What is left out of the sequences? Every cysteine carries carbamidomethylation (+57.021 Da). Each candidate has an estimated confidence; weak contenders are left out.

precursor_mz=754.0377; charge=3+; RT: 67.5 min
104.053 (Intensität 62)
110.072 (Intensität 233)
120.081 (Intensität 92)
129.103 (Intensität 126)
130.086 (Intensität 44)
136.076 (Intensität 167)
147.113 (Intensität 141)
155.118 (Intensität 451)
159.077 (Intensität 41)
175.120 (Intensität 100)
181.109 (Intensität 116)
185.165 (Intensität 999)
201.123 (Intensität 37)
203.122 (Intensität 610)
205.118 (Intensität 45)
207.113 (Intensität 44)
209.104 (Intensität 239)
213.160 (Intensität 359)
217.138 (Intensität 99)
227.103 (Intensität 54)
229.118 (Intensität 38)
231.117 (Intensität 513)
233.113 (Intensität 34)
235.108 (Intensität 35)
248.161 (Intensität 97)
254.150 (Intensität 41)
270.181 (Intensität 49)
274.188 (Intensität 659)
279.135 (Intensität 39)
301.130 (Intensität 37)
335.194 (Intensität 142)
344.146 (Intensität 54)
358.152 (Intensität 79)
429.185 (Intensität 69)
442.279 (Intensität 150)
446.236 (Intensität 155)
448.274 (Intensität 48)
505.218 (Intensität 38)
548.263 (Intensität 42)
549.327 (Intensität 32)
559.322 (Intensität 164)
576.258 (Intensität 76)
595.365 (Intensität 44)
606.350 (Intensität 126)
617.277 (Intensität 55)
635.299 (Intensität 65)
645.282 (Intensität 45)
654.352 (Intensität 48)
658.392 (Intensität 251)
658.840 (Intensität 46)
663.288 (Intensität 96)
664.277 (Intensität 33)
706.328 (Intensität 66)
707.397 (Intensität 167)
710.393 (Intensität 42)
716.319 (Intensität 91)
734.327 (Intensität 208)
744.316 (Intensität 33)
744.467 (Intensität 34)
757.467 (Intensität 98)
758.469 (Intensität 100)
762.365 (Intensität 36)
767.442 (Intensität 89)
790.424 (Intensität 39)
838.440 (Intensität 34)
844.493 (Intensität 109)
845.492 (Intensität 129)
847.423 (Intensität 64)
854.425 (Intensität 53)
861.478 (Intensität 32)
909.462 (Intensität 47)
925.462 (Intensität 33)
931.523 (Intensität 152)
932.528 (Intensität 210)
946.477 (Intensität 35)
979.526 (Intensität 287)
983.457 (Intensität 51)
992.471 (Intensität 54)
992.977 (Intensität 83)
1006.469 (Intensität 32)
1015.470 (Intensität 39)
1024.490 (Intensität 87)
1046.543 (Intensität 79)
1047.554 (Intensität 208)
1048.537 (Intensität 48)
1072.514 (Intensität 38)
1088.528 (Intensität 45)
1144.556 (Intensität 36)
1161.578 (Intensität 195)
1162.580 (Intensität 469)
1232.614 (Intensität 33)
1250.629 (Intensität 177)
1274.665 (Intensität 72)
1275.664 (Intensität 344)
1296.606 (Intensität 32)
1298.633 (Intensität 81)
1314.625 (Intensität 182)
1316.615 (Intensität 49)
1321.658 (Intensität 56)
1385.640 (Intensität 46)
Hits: {"VLGTFGYHAPEYAM[Oxidation]TGTLSTK": "firm"}
Mods: oxidation on M14 | Molecular formula: C102H154N24O32S | Monoisotopic mass: 2259.0882 Da | Precursor mass error: +1.4 ppm | Matched intensity: 33% | Cleavages seen: 14 of 20 | Taxon: Arabidopsis thaliana
Peaks accounted for: 104.053 M immonium, 110.072 H immonium, 120.081 F immonium, 129.103 y1-18, 130.086 y1-17, 136.076 Y immonium, 147.113 y1, 185.165 a2, 213.160 b2, 248.161 y2, 270.181 b3, 335.194 y3, 358.152 int GYH, 448.274 y4, 505.218 int FGYH, 549.327 y5, 606.350 y6, 707.397 y7, 854.425 y8, 925.462 y9, 946.477 b9, 992.471 y19-64^2, 992.977 y19-64^2 iso1, 1015.470 y19-18^2, 1024.490 y19^2, 1072.514 y20-17^2, 1088.528 y10, 1250.629 y12-64, 1296.606 y12-18, 1314.625 y12, 1321.658 y13-64, 1385.640 y13

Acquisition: The protein sample was treated with trypsin for digestion. Run on Q Exactive HF, fragmented with HCD.